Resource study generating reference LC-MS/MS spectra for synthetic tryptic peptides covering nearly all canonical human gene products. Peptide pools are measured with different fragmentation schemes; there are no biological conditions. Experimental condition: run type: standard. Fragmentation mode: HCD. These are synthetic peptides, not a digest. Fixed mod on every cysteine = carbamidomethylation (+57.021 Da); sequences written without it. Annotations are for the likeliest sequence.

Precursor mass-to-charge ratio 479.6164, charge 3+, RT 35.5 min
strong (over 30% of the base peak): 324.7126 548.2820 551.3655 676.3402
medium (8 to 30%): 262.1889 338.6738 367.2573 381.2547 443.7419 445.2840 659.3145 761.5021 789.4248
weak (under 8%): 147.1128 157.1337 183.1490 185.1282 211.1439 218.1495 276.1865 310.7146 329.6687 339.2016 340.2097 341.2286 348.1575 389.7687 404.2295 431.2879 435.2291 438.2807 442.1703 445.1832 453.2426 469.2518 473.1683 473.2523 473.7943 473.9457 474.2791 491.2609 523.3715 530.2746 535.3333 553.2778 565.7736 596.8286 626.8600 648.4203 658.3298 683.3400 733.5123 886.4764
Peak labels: 147.11 y1, 157.13 a2, 183.15 PI-28 internal, 185.13 b2, 211.14 PI internal, 218.15 y2, 276.19 b5(2+), 324.71 b6(2+), 329.67 y6-18(2+), 338.67 y6(2+), 339.20 PIQ internal, 341.23 b3, 381.25 b7(2+), 404.23 y3, 435.23 y8-17(2+), 438.28 b4, 443.74 y8(2+), 445.28 b8(2+), 473.25 y4-18, 473.79 b9(2+), 473.95 prec-17(3+), 474.28 prec-17(3+) isotope, 491.26 y4, 523.37 a5, 530.27 y5-18, 548.28 y5, 551.37 b5, 626.86 y11(2+), 648.42 b6, 658.33 y6-18, 659.31 y6-17, 676.34 y6, 733.51 a7, 761.50 b7, 789.42 y7, 886.48 y8
Candidates, best first: {"AIRPIPIQGSWAK": "99%"}
Chemical formula: C67H109N19O16
Mass error: -1.8 ppm
Bond coverage: 11 of 12
Observed mass: 1435.827 Da
Order taken from the database: A1-I2